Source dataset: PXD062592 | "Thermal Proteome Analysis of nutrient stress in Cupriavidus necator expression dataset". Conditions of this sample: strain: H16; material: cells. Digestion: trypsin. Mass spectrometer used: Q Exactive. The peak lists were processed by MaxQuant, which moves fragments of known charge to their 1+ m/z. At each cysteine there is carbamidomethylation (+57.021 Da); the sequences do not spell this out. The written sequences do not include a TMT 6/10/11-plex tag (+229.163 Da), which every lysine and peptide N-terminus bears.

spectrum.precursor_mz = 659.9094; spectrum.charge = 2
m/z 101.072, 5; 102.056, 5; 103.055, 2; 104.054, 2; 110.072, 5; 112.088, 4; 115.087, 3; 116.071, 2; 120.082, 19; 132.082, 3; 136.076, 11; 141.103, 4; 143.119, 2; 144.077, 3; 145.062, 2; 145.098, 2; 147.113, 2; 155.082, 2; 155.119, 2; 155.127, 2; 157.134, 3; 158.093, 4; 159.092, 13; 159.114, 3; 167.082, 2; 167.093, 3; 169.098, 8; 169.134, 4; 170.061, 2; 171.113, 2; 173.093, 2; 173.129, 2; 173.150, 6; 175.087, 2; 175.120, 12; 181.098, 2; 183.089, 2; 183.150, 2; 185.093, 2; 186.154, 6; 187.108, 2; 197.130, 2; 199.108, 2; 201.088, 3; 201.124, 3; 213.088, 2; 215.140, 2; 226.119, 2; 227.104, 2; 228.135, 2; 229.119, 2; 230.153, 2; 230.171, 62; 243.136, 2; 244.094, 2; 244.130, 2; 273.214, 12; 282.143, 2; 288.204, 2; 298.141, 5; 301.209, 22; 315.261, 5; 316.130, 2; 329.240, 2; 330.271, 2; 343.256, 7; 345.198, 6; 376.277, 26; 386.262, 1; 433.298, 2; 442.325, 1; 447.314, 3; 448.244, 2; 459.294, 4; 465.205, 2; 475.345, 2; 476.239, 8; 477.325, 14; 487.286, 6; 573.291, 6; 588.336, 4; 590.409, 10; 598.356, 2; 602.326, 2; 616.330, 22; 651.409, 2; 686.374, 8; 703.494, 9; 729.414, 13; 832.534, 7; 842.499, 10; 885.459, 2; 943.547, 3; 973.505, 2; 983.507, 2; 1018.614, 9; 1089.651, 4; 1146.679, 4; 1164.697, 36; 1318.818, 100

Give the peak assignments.
* 376.28 = y1
* 477.33 = y2
* 590.41 = y3
* 703.49 = y4
* 832.53 = y5
* 1018.61 = y6
* 301.21 = b1
* 487.29 = b2
* 616.33 = b3
* 729.41 = b4
* 842.50 = b5
* 943.55 = b6
* 273.21 = a1
* 459.29 = a2
* 588.34 = a3
* 1318.82 = parent
* 102.06 = E immonium
* 159.09 = W immonium
* 230.17 = cleaved tag

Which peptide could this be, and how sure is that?
AWELLTK
Probability correct: 99%

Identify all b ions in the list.
b1, b2, b3, b4, b5 and b6.

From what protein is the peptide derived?
Alanine--tRNA ligase (alaS, Q0K823), residues 109 to 115.

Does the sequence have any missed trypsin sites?
It has none.